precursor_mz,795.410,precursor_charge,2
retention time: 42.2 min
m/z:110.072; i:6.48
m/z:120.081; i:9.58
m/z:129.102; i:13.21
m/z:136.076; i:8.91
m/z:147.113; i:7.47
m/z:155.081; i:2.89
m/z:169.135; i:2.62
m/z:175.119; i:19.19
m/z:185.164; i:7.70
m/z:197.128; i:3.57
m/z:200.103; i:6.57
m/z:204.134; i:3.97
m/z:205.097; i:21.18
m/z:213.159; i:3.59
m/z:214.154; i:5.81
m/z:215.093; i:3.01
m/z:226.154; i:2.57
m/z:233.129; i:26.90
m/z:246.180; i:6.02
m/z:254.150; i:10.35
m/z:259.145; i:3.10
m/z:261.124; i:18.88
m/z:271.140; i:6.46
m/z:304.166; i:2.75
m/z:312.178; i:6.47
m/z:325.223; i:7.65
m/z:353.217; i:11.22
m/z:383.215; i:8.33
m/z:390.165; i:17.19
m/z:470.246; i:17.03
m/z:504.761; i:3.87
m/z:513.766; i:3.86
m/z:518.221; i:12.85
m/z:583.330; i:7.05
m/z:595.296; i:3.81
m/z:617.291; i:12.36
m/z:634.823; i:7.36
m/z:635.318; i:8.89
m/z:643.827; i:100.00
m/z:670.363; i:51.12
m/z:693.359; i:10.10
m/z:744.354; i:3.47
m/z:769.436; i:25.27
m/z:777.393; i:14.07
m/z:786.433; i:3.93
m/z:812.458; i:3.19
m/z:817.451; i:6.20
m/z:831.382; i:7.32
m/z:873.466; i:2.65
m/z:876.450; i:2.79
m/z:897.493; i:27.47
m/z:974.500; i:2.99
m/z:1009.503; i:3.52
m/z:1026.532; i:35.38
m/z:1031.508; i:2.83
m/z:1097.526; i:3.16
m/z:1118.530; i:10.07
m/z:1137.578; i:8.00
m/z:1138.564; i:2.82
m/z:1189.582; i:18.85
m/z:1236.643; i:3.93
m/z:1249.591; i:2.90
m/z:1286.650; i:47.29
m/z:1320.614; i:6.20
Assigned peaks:
  175.12 y1 +R
  312.18 y2 +H
  383.22 y3 +A
  470.25 y4 +S
  583.33 y5 +L
  670.36 y6 +S
  769.44 y7 +V
  897.49 y8 +Q
  1026.53 y9 +E
  513.77 y9 2+
  1189.58 y10 +Y
  595.30 y10 2+
  1286.65 y11 +P
  643.83 y11 2+
  693.36 y12 2+ +V
  205.10 b2 +FG
  304.17 b3 +V
  1009.50 y9-NH3
  504.76 y9-H2O 2+
  634.82 y11-H2O 2+
  635.32 y11-NH3 2+
  169.14 int(VP-CO)
  197.13 int(VP)
  233.13 int(PY-CO)
  254.15 int(GVP)
  261.12 int(PY)
  390.17 int(PYE)
  518.22 int(PYEQ)
  617.29 int(PYEQV)
  110.07 imm. H
  120.08 imm. F
  136.08 imm. Y
Suggested sequence: FGVPYEQVSLSAHR
Estimated probability: 99%
Cleavages seen: 12 of 13
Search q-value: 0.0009
Protein match: N5-carboxyaminoimidazole ribonucleotide mutase (purE, Q0RB99)
Location: 24-37
Species: Frankia alni
Precursor neutral mass: 1588.805 Da

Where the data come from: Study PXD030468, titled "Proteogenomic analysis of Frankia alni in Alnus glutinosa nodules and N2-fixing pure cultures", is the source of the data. Organism of origin: Frankia alni. Recorded for this sample: strain: ACN14a. Protein cleavage by trypsin. The spectra were recorded on Q Exactive HF.